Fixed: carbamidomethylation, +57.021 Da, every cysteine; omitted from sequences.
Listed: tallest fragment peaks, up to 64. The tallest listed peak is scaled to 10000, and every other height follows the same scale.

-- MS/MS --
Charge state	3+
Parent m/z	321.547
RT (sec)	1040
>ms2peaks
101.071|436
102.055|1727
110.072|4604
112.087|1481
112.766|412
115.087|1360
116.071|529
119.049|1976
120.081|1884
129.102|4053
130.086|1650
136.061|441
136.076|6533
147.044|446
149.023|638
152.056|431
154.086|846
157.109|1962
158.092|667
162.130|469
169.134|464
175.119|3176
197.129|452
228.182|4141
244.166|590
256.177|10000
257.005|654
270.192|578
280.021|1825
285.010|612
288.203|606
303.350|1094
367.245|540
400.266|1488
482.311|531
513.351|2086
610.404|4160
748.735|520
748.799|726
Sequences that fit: {"RVPPLRPK": "99%"}
Molecular formula: C44H79N15O9
Calculated monoisotopic mass: 961.6185 Da
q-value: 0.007
What each peak is: 112.09 -> R-17 immonium | 120.08 -> b2-17^2 | 129.10 -> y1-18 | 130.09 -> y1-17 | 228.18 -> a2 | 244.17 -> y2 | 256.18 -> b2 | 367.25 -> internal PLR | 400.27 -> y3 | 513.35 -> y4 | 610.40 -> y5

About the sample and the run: The sample analysed here came from Macrostomum lignano. Recorded for this sample: strain: DV1; material: tail tissue; extract: deglycosylated. enzyme=trypsin. Spectra were recorded on Q Exactive using HCD fragmentation.